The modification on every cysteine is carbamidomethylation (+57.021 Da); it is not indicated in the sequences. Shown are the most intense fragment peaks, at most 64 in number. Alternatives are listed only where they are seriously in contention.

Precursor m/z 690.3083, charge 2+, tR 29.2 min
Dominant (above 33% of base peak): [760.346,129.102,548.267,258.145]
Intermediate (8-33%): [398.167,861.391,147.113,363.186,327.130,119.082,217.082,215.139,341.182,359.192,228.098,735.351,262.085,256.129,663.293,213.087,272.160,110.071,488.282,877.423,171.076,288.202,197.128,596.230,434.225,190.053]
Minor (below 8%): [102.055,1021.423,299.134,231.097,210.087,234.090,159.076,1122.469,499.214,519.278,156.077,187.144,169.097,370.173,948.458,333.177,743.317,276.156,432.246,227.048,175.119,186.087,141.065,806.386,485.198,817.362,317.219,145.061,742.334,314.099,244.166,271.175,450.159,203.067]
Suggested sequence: SGLTCTPDNASEK [very strong]
Modifications: only the fixed ones
Calculated monoisotopic mass: 1378.6035 Da
Bonds covered: 11 of 12
Species: Saccharomyces cerevisiae
Neutral mass: 1378.602 Da
Peptide ends: one end was not made by the enzyme
Order not fixed by the main ion series: S1-G2
Ion assignments: y(1) = 147.113; y(2) = 276.156; y(3) = 363.186; y(4) = 434.225; y(5) = 548.267; y(6) = 663.293; y(7) = 760.346; y(8) = 861.391; y(9) = 1021.423; y(10) = 1122.469; b(2) = 145.061; b(3) = 258.145; b(4) = 359.192; y(1)-H2O = 129.102; y(7)-H2O = 742.334; y(7)-NH3 = 743.317; b(4)-H2O = 341.182; int(AS-H2O) = 141.065; int(AS) = 159.076; int(NA) = 186.087; int(LT-CO) = 187.144; int(LT-H2O) = 197.128; int(PD) = 213.087; int(LT) = 215.139; int(SE) = 217.082; int(TC-CO) = 234.090; int(TC) = 262.085; int(GLT) = 272.160; int(PDN) = 327.130; int(PDNA) = 398.167; int(PDNAS) = 485.198; E immonium = 102.055

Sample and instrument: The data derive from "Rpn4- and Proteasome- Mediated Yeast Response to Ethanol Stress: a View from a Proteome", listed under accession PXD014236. The analysed material came from Saccharomyces cerevisiae. Cells lysed by sonication in ProteaseMAX, reduced, alkylated, trypsin digested, desalted on Oasis HLB. Nano LC C18 (120 min gradient) on Q Exactive HF, DDA top 15. Experimental condition: medium: YPD. The protease used was trypsin. MS instrument: Q Exactive HF.